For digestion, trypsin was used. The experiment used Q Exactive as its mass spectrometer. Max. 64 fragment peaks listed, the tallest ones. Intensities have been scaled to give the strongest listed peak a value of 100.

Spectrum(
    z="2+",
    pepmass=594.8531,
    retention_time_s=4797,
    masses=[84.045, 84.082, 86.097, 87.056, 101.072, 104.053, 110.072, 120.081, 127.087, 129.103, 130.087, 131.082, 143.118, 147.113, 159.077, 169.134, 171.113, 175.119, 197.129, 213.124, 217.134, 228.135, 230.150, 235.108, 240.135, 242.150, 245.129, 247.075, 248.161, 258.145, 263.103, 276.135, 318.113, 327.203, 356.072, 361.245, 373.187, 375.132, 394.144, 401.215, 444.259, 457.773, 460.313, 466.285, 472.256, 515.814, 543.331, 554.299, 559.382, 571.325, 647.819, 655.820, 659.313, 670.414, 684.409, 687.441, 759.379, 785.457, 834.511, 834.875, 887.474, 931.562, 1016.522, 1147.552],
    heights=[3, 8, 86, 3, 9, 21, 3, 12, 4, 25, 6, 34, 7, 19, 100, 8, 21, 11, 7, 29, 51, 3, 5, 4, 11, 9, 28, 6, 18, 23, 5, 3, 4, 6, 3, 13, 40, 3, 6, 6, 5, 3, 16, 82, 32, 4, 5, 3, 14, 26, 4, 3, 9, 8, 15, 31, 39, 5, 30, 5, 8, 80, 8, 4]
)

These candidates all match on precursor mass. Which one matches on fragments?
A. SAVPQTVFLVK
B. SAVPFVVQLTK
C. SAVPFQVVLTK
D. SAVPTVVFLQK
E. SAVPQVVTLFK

The answer is C.

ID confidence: 99%
Assigned peaks: 159.077 [b2], 86.097 [imm(L/I)], 466.285 [y8++], 931.562 [y8], 217.134 [int. PF-CO], 373.187 [int. PFQ], 131.082 [a2], 472.256 [int. VPFQ], 687.441 [y6], 834.511 [y7], 245.129 [int. PF], 571.325 [int. PFQVV], 129.103 [y1-H2O], 258.145 [b3], 147.113 [y1], 248.161 [y2], 460.313 [y4], 684.409 [int. PFQVVL], 559.382 [y5], 361.245 [y3], 120.081 [imm(F)], 240.135 [b3-H2O], 101.072 [imm(Q)], 670.414 [y6-NH3], 84.082 [imm(K-NH3)], 169.134 [int. VP-CO], 197.129 [int. VP], 130.087 [y1-NH3], 327.203 [int. QVV], 230.150 [a3], 515.814 [y9++], 276.135 [int. FQ], 84.045 [imm(Q-NH3)], 228.135 [int. QV], 457.773 [y8-NH3++]
Another precursor seems to contribute: IGAMDFMEKPFNPER/3 at m/z 594.62, with 171.113 [b2], 175.119 [y1], 242.150 [b3], 401.215 [y3], 759.379 [y6], 887.474 [y7], 1016.522 [y8], 1147.552 [y9]